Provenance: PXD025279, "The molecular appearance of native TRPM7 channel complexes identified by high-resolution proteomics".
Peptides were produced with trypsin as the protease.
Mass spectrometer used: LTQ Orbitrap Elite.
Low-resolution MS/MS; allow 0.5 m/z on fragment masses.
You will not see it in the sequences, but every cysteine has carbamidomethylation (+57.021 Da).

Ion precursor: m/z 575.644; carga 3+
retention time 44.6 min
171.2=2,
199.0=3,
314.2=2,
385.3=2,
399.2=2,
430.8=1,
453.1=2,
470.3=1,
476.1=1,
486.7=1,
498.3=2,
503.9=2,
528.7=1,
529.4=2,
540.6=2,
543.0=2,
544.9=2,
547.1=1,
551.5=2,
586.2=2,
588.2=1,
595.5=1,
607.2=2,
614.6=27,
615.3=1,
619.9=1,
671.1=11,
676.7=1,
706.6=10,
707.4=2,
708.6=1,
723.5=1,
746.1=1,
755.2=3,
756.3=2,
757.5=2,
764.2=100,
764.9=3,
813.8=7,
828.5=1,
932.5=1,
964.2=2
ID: VVDALGNAIDGKGPVGS(fo)K (probable, 85%)
Mods: formylation on S17
Elemental formula: C74H125N21O26
Explained intensity: 74%
Backbone bonds with an ion: 5 of 17
Stretches of unproven order: G6-K18
Peak annotations: b2+ = 199.0, b4+ = 385.3, y13++ = 614.6, y14++ = 671.1, y15++ = 706.6, y16++ = 764.2, y17++ = 813.8